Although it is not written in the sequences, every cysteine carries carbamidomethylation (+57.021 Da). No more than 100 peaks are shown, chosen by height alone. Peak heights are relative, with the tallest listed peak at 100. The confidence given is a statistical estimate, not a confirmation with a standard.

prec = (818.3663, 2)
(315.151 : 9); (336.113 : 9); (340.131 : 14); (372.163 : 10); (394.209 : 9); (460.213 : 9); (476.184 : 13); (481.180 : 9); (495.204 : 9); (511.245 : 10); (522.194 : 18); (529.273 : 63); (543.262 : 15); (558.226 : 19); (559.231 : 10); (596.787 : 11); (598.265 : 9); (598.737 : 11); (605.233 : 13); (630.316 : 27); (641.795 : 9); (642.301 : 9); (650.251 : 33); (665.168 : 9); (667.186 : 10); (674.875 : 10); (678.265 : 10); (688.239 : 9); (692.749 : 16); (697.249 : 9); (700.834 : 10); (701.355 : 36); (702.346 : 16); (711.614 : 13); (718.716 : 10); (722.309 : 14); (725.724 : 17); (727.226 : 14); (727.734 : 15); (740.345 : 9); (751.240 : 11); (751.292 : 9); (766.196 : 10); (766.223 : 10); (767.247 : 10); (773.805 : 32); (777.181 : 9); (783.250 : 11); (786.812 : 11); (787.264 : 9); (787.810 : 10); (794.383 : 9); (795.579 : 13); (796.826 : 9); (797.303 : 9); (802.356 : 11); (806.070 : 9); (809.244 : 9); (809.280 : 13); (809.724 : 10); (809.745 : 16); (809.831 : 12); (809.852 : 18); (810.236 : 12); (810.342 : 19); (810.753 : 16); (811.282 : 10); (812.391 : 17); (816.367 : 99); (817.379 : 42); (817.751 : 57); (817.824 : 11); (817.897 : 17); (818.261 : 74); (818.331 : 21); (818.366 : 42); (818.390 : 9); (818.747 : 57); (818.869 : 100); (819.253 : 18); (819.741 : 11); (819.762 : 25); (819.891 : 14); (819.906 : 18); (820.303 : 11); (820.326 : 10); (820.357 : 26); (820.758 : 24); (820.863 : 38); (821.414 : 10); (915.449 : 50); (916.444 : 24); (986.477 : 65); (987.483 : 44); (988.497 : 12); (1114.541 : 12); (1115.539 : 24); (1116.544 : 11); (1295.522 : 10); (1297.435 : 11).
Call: YDGWQAVDATPQER (99%)
PTMs: none; Molecular formula: C71H102N20O25; Calculated monoisotopic mass: 1634.7325 Da; Intensity explained: 30%; Bond coverage: 8 of 13; Residues whose order the peaks leave open: Y1-G3, P11-R14
Peak assignments: 529.273 = y4 | 630.316 = y5 | 701.355 = y6 | 816.367 = y7 | 915.449 = y8 | 986.477 = y9 | 1114.541 = y10 | 336.113 = b3 | 522.194 = b4 | 650.251 = b5 | 820.357 = b7 | 642.301 = y11-NH3 2+ | 802.356 = b7-H2O | 809.852 = precursor-NH3 2+ | 818.366 = precursor 2+ | 372.163 = internal GWQ | 987.483 = y9 M+1

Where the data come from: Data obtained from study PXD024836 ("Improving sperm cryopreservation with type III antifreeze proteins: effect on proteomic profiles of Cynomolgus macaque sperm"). Proteins were proteolysed with trypsin. MS used: timsTOF Pro.